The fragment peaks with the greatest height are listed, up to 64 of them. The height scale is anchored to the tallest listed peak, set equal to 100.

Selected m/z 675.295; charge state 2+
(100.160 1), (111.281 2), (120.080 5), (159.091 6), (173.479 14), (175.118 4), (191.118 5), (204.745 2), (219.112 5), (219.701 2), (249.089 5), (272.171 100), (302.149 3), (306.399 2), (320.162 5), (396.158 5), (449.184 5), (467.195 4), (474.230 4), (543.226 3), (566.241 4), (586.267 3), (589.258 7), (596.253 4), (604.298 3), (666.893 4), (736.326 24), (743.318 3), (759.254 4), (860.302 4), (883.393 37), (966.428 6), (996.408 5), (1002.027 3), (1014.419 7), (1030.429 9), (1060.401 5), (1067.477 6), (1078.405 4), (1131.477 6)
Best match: FATM(+15.99)FFDSDPR (prob. 99%)
Modified residues: oxidation on M4 | Formula: C61H84N14O19S | Theoretical neutral mass: 1348.5758 Da | Bond coverage: 8 of 10 | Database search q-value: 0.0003 | From protein: Glycerol-3-phosphate dehydrogenase [NAD(+)] (gpd1, B6JVJ6) | Protein positions: 264-274 | Taxon: Schizosaccharomyces japonicus | Measured neutral mass: 1348.575 Da | Order not shown by the fragments: F1-A2, S8-D9
Interpreted peaks:
* 272.17 = y2
* 883.39 = y7
* 736.33 = y6
* 1030.43 = y8
* 1014.42 = b9-CH4SO
* 589.26 = y5
* 1067.48 = y9-CH4SO
* 1131.48 = y9
* 966.43 = y8-CH4SO
* 396.16 = TM(+15.99)F internal
* 191.12 = a2
* 219.11 = b2
* 449.18 = b4-H2O
* 1060.40 = b9-H2O
* 249.09 = TM(+15.99) internal
* 120.08 = immonium F
* 320.16 = b3
* 596.25 = b5-H2O
* 474.23 = y4
* 467.20 = b4
* 175.12 = y1
* 566.24 = y9^2
* 302.15 = b3-H2O
* 543.23 = TM(+15.99)FF internal
* 743.32 = b6-H2O

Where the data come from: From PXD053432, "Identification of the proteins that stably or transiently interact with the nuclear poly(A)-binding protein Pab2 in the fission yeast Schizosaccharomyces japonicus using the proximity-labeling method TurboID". Source species: Schizosaccharomyces japonicus. Cells lysed in RIPA buffer; biotinylated proteins captured on streptavidin beads, trypsin-digested, desalted on SOLAµ plates; label-free nanoLC-MS/MS (Easy-nLC 1200, 60-min C18 gradient) on Orbitrap Fusion; MaxQuant search. Conditions of this sample: material: vegetative cells; genotype: Pab2-TurboID fusion; treatment: bait: Pab2-TurboID proximity labeling; extract: streptavidin enrichment of biotinylated proteins. Digestion protease: trypsin. MS/MS on Orbitrap Fusion, fragmentation by HCD.